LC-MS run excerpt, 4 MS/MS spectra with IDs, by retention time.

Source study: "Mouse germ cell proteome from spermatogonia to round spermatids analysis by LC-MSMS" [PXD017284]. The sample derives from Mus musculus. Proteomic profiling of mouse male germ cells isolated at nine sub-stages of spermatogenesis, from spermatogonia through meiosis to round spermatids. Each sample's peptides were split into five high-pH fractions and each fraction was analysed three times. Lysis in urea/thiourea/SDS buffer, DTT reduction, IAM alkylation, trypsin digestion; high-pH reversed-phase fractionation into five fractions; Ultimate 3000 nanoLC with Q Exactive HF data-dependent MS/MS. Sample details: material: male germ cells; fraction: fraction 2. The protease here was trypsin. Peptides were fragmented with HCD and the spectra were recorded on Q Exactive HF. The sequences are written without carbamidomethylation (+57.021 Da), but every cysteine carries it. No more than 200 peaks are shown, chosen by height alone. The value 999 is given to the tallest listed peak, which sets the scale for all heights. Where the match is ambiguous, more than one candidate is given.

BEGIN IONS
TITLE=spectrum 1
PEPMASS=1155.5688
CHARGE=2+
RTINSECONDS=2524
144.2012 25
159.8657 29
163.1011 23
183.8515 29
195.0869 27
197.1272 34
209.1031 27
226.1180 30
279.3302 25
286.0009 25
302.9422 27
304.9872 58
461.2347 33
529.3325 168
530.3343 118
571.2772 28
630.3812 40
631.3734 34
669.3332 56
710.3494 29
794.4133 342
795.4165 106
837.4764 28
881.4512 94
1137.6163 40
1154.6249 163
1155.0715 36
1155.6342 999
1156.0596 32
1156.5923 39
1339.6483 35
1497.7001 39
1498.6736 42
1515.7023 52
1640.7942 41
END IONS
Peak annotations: b2 = 197.1272, internal HA = 209.1031, b4 = 461.2347, b6 = 669.3332, y7 = 794.4133, y7 isotope = 795.4165, y8 = 881.4512, precursor++ = 1155.0715, y12 = 1339.6483, b14-H2O = 1497.7001, b14 = 1515.7023, y15 = 1640.7942
Sequences that fit:
1. VPYTHASTLSEELSPPSHQTK via the M+1 peak (strong)
Monoisotopic mass: 2308.1335 Da
From protein: Nuclear mitotic apparatus protein 1 (Numa1, E9Q7G0)
Residues: 154-174

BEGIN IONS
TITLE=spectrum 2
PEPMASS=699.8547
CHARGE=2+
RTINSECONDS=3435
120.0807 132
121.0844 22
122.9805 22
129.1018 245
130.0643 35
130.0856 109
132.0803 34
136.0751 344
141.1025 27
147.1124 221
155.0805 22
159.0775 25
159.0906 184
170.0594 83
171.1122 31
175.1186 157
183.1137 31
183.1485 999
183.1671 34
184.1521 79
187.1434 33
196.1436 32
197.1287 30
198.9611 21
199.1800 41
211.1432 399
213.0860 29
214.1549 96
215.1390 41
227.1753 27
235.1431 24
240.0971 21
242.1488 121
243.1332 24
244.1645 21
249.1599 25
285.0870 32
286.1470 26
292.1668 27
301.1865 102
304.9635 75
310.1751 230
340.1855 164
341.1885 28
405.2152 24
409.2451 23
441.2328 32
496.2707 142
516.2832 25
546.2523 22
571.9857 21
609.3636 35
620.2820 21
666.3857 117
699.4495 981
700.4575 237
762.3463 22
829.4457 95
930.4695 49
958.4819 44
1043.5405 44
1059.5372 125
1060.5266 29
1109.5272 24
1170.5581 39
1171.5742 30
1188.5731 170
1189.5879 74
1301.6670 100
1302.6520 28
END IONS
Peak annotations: y1-H2O = 129.1018, y1-NH3 = 130.0856, immonium Y = 136.0751, y1 = 147.1124, internal GL = 171.1122, a2 = 183.1485, a2 isotope = 184.1521, b2 = 211.1432, internal LE-CO = 215.1390, internal LE = 243.1332, y2-H2O = 292.1668, y2 = 310.1751, b3 = 340.1855, b3 isotope = 341.1885, y3 = 409.2451, b4 = 441.2328, y4 = 496.2707, y5 = 609.3636, y6 = 666.3857, y7 = 829.4457, y8 = 958.4819, y9 = 1059.5372, y10-H2O = 1170.5581, y10 = 1188.5731, y11 = 1301.6670
Sequences that fit:
1. PLETEYGLSVYK (very strong)
Monoisotopic mass: 1397.7078 Da
From protein: DNA replication licensing factor MCM3 (Mcm3, P25206)
Residues: 183-194

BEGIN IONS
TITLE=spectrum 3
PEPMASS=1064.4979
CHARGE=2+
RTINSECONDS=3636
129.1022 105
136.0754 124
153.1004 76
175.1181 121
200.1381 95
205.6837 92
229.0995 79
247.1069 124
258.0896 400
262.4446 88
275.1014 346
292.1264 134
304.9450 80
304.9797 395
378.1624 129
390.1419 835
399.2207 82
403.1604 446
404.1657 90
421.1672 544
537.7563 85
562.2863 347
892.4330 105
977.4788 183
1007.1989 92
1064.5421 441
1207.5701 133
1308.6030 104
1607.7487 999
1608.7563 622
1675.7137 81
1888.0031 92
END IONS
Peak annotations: immonium Y = 136.0754, y1 = 175.1181, internal PM = 229.0995, b2-H2O = 275.1014, internal YQ = 292.1264, b3-H2O = 403.1604, b3-H2O isotope = 404.1657, b3 = 421.1672, y9 = 977.4788, y11 = 1207.5701, y12 = 1308.6030, y15 = 1607.7487, y15 isotope = 1608.7563
Sequences that fit:
1. EYQVPMATTEGCLVASTNR via the M+1 peak (strong)
Monoisotopic mass: 2125.9772 Da
From protein: 3-hydroxy-3-methylglutaryl-coenzyme A reductase (Hmgcr, Q01237)
Residues: 549-567

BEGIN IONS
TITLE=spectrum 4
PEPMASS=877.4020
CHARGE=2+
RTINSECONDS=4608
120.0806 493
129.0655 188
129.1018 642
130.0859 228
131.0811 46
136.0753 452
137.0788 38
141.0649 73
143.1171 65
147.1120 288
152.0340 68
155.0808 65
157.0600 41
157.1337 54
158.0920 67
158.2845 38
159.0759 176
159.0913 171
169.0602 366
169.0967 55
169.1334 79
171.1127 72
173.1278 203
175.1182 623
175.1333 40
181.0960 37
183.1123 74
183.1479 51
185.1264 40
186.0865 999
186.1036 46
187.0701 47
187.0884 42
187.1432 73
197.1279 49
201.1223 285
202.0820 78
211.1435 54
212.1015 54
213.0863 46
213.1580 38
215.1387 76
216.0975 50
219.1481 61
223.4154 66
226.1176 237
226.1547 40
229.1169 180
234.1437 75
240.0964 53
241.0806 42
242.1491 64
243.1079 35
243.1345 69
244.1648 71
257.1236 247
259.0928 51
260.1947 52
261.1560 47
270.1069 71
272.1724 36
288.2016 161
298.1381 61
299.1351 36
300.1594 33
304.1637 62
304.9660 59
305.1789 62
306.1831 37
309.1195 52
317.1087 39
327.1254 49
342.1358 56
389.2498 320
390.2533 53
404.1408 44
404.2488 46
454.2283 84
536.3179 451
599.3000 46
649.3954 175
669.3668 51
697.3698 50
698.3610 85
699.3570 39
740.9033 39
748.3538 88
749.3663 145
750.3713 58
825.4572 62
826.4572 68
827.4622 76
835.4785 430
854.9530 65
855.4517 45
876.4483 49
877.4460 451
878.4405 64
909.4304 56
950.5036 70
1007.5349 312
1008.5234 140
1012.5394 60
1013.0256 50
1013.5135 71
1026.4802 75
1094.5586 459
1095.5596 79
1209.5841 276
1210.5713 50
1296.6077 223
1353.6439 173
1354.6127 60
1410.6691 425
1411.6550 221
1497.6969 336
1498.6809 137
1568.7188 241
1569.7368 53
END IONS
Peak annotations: immonium F = 120.0806, internal AS-CO = 131.0811, internal AS-H2O = 141.0649, a2 = 158.0920, internal AS = 159.0759, immonium W = 159.0913, b2-NH3 = 169.0602, y1 = 175.1182, b2 = 186.0865, b2 isotope = 187.0884, internal TI-CO = 187.1432, internal TI-H2O = 197.1279, internal SGG = 202.0820, internal TI = 215.1387, internal ASG = 216.0975, b3-NH3 = 240.0964, b3 = 257.1236, y2 = 288.2016, internal GGSD = 317.1087, b4-NH3 = 327.1254, y3 = 389.2498, y3 isotope = 390.2533, y4 = 536.3179, y5 = 649.3954, y6 = 835.4785, y7 = 950.5036, y8 = 1007.5349, y9 = 1094.5586, y9 isotope = 1095.5596, y10 = 1209.5841, y11 = 1296.6077, y12 = 1353.6439, y13 = 1410.6691, y14 = 1497.6969, y15 = 1568.7188
Sequences that fit:
1. GQASGGSDSGDWIFTIR (very strong)
Monoisotopic mass: 1752.8067 Da
From protein: Serine/threonine-protein kinase 24 (Stk24, Q99KH8)
Residues: 314-330